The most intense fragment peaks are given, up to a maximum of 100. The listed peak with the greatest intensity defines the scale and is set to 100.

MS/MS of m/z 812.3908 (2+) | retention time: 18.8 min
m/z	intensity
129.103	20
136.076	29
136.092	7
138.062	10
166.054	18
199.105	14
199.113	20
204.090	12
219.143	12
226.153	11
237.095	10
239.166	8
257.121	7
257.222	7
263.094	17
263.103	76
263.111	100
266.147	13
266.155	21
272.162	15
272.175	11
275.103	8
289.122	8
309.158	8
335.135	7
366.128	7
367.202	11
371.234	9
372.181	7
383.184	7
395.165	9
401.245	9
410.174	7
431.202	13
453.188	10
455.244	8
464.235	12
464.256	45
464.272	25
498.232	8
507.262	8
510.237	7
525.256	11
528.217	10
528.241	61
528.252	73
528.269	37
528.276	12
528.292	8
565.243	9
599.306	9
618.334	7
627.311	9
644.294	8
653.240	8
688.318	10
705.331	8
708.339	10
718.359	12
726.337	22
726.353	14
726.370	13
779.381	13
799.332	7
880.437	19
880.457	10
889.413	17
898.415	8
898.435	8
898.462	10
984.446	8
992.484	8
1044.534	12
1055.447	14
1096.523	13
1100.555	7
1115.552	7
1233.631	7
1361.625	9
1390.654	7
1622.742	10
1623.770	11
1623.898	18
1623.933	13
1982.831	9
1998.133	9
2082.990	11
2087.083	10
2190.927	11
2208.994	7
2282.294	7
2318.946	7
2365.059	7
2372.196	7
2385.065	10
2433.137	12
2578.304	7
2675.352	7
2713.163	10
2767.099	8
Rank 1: TVAVNSYYPTPPAPM[Oxidation], probability 0.99
PTMs: oxidation on M15
Elemental formula: C74H110N16O23S
Error: +1.2 ppm
Explained intensity: 26%
Cleavages seen: 8 of 14
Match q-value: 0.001
Protein: Lipopolysaccharide-induced tumor necrosis factor-alpha factor (LITAF, Q99732)
Residues: 26-40
Precursor neutral mass: 1622.767 Da
Residues whose order the peaks leave open: T1-A3, N5-Y7, P9-T10, P12-A13
What each peak is: 136.076 = imm Y | 166.054 = y1 | 263.103 = y2 | 272.162 = b3 | 367.202 = y4-CH4SO | 371.234 = b4 | 431.202 = y4 | 464.256 = y5-CH4SO | 528.252 = y5 | 708.339 = y7-H2O | 726.353 = y7 | 880.437 = b8-H2O | 889.413 = y8 | 898.435 = b8 | 1096.523 = b10

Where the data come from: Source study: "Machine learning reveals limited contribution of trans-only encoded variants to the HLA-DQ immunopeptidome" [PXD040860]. The sample was sourced from Homo sapiens. Conditions of this sample: run type: fraction series; strain: IHW09072; material: HLA-homozygous B lymphoblastoid cells; medium: RPMI with 15% fetal bovine serum and sodium pyruvate; extract: HLA-DQ-bound peptides (SPVL3 antibody affinity eluate); fraction: RP-HPLC fraction 22. Data were acquired on peptides that had not been treated with a protease. Instrument used: TripleTOF 5600.